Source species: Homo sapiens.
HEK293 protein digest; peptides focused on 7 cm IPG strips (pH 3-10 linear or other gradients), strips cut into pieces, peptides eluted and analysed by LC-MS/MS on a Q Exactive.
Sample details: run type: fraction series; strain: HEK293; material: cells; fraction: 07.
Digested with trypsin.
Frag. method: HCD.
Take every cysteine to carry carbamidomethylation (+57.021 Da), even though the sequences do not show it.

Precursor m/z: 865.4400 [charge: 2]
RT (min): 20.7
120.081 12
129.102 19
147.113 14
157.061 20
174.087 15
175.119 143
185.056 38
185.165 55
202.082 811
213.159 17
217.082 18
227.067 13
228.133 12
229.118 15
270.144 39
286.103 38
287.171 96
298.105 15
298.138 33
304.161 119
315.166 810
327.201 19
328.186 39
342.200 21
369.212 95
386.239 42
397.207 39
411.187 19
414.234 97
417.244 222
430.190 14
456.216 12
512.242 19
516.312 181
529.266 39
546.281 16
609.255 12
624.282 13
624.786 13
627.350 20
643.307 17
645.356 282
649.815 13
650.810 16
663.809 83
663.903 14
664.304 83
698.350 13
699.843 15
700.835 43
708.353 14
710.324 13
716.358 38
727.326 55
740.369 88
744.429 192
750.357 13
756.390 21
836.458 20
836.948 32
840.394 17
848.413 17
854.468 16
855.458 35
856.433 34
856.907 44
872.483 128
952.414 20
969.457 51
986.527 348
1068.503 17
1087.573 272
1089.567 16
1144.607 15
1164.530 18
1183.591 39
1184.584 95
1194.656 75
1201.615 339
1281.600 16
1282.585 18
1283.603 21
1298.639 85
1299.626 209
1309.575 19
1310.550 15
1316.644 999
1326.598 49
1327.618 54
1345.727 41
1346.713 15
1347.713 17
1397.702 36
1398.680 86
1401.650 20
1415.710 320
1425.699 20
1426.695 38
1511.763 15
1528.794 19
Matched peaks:
ion	m/z
a2+	174.087
y1+	175.119
b2-NH3+	185.056
internal LV-CO	185.165
b2+	202.082
internal LV	213.159
internal NL	228.133
internal VE	229.118
a3+	287.171
b3-NH3+	298.138
y2+	304.161
b3+	315.166
internal NLV	327.201
internal LVD	328.186
internal EVL	342.200
a4+	386.239
b4-NH3+	397.207
b4+	414.234
y3+	417.244
internal VDNT	430.190
y4+	516.312
b5+	529.266
y5-H2O+	627.350
b6+	643.307
y5+	645.356
y11-H2O++	649.815
y12-NH3++	699.843
y12++	708.353
b7-NH3+	727.326
y6+	744.429
y13-NH3++	756.390
y7-H2O+	854.468
y7-NH3+	855.458
precursor-H2O++	856.433
y7+	872.483
y8+	986.527
b10-NH3+	1068.503
y9+	1087.573
y10-NH3+	1184.584
y10+	1201.615
y11-H2O+	1298.639
y11-NH3+	1299.626
y11+	1316.644
y12-H2O+	1397.702
y12-NH3+	1398.680
y12+	1415.710
y13-NH3+	1511.763
y13+	1528.794
First choice: SNLVDNTNQVEVLQ(deam)R
How sure: high
Lower-ranked matches: none in contention
Modifications: deamidation on Q14
Share of listed intensity explained: 81%
Backbone bonds with an ion: 13 of 14
Neutral mass: 1728.865 Da
Stretches of unproven order: S1-N2